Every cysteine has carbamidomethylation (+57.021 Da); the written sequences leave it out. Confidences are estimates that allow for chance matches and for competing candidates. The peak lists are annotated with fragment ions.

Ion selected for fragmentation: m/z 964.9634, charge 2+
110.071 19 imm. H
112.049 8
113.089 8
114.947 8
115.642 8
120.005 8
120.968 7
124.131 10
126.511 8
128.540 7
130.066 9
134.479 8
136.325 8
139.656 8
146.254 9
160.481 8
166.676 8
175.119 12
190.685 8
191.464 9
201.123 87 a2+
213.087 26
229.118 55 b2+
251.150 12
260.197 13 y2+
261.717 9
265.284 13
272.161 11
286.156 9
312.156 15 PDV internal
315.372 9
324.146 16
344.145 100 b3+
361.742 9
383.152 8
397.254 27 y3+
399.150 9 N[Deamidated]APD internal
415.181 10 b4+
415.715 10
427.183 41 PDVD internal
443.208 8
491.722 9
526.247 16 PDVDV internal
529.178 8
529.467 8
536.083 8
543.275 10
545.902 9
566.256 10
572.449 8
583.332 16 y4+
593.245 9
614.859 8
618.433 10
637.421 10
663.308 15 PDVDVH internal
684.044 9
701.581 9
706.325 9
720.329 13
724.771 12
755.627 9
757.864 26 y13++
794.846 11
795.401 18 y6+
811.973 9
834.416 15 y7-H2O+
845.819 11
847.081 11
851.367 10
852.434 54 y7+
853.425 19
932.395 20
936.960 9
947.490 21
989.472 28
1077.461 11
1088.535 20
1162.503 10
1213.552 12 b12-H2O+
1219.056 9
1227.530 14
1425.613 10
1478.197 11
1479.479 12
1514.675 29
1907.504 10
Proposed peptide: DIN[Deamidated]APDVDVHGPDWHLK
Match probability: 99%
Other possibilities: none
Formula: C86H125N23O28 | Calculated mass: 1927.9064 Da | Bonds covered: 8 of 16 | Protein match: Neuroblast differentiation-associated protein AHNAK (AHNAK, Q09666) | Measured neutral mass: 1927.912 Da | Stretches of unproven order: D1-I2, P5-H10, P12-D13, L16-K17

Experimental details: The material is from Homo sapiens. Experimental condition: clinical group: histologically normal; time: adult; material: CD8+ T cells; extract: basic reversed-phase peptide fractionation; method: basic reversed-phase fractionation, LTQ Orbitrap Elite; fraction: 06. The experiment used HCD for fragmentation.